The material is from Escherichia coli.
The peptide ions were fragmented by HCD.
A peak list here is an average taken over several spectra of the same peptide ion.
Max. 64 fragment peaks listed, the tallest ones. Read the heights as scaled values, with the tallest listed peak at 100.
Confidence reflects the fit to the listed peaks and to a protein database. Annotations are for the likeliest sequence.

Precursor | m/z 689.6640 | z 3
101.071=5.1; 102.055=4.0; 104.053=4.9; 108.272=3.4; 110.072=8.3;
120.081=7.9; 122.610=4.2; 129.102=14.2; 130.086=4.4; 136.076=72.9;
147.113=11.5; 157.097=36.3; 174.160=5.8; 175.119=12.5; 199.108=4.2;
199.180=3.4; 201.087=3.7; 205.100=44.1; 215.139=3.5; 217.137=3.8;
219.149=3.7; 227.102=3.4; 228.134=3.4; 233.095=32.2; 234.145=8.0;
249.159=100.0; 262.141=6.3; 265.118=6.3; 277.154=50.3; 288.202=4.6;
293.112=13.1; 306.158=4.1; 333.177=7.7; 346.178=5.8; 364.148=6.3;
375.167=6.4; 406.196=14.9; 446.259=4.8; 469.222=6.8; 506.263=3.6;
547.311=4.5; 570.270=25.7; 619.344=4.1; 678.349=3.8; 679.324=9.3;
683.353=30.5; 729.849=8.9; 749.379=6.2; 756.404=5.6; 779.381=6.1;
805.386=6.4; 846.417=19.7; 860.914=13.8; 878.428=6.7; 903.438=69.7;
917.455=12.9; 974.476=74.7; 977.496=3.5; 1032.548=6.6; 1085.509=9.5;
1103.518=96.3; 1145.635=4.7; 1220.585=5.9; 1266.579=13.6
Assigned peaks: imm(E) at 102.055, imm(M) at 104.053, imm(H) at 110.072, y1-H2O at 129.102, y1-NH3 at 130.086, imm(Y) at 136.076, y1 at 147.113, a2 at 205.100, b2 at 233.095, y2 at 262.141, y3 at 333.177, b3 at 346.178, y4 at 446.259, y5 at 547.311, y6 at 678.349, y7 at 749.379, b7 at 846.417, y8 at 878.428, y9 at 977.496
Proposed peptides:
1. TMIYVTHDQ(+0.98)VEAMTLADK | confident, 99%
Modifications: deamidation on Q9
Formula: C89H143N21O31S2
Monoisotopic mass: 2065.9700 Da
Explained intensity: 27%
Backbone bonds with an ion: 12 of 17
Source protein: Maltose/maltodextrin import ATP-binding protein MalK (malK, P68187)
Order not shown by the fragments: T1-M2, Y4-H7, D8-Q9